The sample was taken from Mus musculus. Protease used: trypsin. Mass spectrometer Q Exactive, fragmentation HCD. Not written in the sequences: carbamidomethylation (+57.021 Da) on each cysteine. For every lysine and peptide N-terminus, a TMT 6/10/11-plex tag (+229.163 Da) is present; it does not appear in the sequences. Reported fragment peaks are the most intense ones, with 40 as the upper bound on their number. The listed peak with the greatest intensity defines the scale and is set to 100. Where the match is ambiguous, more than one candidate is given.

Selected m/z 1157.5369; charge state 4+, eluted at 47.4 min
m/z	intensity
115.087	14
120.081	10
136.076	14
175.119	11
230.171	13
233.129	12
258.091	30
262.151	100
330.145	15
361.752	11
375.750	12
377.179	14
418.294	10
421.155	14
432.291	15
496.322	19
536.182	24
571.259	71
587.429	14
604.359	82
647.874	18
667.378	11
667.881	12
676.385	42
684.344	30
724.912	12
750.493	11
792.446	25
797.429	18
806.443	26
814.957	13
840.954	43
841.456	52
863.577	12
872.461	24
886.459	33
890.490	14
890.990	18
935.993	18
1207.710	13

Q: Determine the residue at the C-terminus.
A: Arginine, R.

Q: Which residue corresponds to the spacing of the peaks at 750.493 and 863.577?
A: Observed 113.084, residue mass 113.084, matched to leucine or isoleucine (L/I).

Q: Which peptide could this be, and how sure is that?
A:
- KYIQTDSGPYCVPCYDNTFANTCAECQQLIGHDSR (prob. 0.99)

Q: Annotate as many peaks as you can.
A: immonium F (120.081); immonium Y (136.076); y1 (175.119); whole tag (230.171); PC internal (258.091); y2 (262.151); b2++ (375.750); y3 (377.179); PYC internal (421.155); b3++ (432.291); b4++ (496.322); PCYD internal (536.182); y5 (571.259); b1 (587.429); b6++ (604.359); b7++ (647.874); b8-H2O++ (667.378); b8-H2O++ isotope (667.881); b8++ (676.385); y6 (684.344); b9++ (724.912); b2 (750.493); y7 (797.429); b10++ (806.443); b3 (863.577); b11++ (886.459); b12++ (935.993); b6 (1207.710)

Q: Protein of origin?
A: Four and a half LIM domains protein 3 (Fhl3, Q9R059), residues 18 to 52.

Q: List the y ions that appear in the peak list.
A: y1, y2, y3, y5, y6 and y7.